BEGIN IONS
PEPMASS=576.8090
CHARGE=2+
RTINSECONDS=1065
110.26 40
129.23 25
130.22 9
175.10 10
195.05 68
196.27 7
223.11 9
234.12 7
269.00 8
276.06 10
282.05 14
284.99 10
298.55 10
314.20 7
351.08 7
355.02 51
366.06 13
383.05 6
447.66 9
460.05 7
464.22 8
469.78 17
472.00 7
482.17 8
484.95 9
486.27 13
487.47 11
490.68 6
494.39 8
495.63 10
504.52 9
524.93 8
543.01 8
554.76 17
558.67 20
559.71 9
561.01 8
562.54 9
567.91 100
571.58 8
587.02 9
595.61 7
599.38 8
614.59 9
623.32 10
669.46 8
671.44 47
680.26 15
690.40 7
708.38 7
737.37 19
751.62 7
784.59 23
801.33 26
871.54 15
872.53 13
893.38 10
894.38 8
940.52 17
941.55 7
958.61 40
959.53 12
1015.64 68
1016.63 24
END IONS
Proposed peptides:
1. HGSSIGQPLTR - 99%
Mods: none
Formula: C48H81N17O16
Monoisotopic mass: 1151.6047 Da
Matched intensity: 47%
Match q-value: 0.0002
Ions assigned:
175.10	y1
195.05	b2
276.06	y2
282.05	b3
351.08	b4-H2O
464.22	b5-H2O
482.17	b5
486.27	y4
567.91	prec-H2O^2
614.59	y5
671.44	y6
784.59	y7
871.54	y8
940.52	y9-H2O
958.61	y9
959.53	y9+i
1015.64	y10
1016.63	y10+i

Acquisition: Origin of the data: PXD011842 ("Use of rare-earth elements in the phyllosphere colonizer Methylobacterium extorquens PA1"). Source organism: Methylorubrum extorquens PA1. Conditions of this sample: strain: PA1; material: bacterial cells. Digestion: trypsin. Peptides were fragmented with HCD and the spectra were recorded on Orbitrap Fusion. Low-resolution MS/MS; allow 0.5 m/z on fragment masses.